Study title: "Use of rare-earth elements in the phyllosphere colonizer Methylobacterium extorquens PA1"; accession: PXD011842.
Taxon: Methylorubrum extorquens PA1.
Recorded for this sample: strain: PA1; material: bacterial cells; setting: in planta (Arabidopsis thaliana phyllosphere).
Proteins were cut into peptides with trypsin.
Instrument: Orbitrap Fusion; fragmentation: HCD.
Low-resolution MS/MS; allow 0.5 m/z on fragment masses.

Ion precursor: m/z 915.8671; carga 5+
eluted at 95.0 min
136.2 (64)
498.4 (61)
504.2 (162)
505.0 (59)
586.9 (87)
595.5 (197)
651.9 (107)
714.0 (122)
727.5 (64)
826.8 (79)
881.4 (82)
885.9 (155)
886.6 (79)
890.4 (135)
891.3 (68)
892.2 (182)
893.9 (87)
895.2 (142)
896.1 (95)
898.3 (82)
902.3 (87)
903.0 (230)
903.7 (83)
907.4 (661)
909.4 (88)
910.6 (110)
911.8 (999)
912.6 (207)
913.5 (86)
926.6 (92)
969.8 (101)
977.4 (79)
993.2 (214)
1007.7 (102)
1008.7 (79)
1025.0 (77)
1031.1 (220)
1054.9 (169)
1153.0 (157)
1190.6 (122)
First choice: IADRM[Oxidation]EDNLDLIALAETWDNGKPIRETTAADIPLAIDHWR
Est. probability: 0.60
Also possible: something unlisted 0.40
Marked peaks: 498.4 -> y3 +HWR, 910.6 -> y7, 1007.7 -> y8 +P, 504.2 -> y8 2+, 993.2 -> y26 3+, 595.5 -> b10 2+, 651.9 -> b11 2+ +L, 1190.6 -> b32 3+, 1008.7 -> y8 M+1